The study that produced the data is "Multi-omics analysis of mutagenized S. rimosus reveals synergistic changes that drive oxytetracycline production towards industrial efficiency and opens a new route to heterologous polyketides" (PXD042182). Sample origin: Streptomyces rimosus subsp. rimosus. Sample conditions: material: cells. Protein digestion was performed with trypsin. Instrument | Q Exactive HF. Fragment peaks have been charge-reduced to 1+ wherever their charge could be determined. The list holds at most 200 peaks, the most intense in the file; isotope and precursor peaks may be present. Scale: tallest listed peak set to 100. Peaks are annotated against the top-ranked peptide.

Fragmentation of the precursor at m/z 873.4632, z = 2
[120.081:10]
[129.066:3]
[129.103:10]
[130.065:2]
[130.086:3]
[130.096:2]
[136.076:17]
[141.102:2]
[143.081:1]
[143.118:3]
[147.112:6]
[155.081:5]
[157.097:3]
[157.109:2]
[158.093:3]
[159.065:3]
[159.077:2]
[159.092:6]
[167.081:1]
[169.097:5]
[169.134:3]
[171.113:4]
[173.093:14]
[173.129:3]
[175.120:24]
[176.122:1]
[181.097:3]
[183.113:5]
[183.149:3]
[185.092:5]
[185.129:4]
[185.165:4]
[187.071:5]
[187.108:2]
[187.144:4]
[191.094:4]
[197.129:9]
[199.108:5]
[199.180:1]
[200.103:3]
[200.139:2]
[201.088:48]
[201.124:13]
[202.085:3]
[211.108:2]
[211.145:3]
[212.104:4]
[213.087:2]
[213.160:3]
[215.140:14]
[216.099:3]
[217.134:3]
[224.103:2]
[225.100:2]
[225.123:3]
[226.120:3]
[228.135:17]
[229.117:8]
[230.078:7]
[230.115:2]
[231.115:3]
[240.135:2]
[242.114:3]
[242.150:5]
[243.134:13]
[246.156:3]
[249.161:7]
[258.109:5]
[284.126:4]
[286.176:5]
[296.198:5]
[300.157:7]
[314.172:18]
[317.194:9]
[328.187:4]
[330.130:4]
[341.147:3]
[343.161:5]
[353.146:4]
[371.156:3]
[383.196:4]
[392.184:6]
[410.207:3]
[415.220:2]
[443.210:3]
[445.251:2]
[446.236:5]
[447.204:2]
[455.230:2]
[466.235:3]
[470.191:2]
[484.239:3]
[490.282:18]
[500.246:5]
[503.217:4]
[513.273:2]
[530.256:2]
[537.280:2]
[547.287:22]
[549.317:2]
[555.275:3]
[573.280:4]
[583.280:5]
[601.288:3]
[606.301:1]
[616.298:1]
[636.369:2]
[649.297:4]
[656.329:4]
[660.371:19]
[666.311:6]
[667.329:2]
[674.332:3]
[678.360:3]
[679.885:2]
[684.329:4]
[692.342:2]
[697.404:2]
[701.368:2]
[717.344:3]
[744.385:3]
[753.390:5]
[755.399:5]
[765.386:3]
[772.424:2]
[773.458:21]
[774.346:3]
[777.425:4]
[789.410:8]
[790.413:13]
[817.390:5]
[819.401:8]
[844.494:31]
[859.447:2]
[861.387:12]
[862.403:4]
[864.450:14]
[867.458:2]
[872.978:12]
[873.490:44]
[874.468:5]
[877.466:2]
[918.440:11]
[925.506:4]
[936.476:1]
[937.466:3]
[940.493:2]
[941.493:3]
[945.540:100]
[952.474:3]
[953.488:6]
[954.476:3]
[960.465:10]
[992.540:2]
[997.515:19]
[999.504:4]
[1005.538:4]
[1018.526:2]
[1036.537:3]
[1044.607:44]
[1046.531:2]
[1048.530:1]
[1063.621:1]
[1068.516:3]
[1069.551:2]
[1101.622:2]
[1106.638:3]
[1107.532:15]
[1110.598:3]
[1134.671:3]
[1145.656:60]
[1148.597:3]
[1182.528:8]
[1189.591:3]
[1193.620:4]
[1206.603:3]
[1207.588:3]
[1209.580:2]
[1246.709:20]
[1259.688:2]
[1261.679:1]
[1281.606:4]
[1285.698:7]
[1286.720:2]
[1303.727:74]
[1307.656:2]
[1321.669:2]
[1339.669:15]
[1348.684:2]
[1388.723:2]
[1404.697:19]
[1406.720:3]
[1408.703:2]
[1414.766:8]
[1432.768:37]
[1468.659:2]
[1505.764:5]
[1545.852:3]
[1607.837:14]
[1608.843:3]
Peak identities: 175.120: y1 +R; 246.156: y2 +A; 317.194: y3 +A; 446.236: y4 +E; 547.287: y5 +T; 660.371: y6 +I; 773.458: y7 +L; 844.494: y8 +A; 945.540: y9 +T; 1044.607: y10 +V; 1145.656: y11 +T; 1246.709: y12 +T; 1303.727: y13 +G; 1432.768: y14 +E; 1545.852: y15 +I; 201.088: b2 +AE; 314.172: b3 +I; 443.210: b4 +E; 601.288: b6 +GT; 157.109: y1-H2O; 158.093: y1-NH3; 530.256: y5-NH3; 1414.766: y14-H2O; 583.280: b6-H2O; 684.329: b7-H2O; 173.093: a2; 286.176: a3; 415.220: a4; 143.081: internal AA; 159.077: internal GT; 173.129: internal TV-CO; 183.113: internal TV-H2O; 185.129: internal AL; 187.071: internal EG; 187.144: internal IT-CO; 197.129: internal IT-H2O; 201.124: internal TV; 215.140: internal IT; 225.123: internal EI-H2O; 243.134: internal EI; 300.157: internal IEG; 176.122: y1 13C
Top hit: AEIEGTTVTALITEAAR - 90%
Modifications: none
Error: -5.1 ppm
Matched intensity: 48%
From protein: Ribbon-helix-helix protein, copG family (SRIMR7_41600, A0ABY3ZFN1)
Taxon: Streptomyces rimosus
Measured neutral mass: 1744.912 Da
Order not shown by the fragments: A1-E2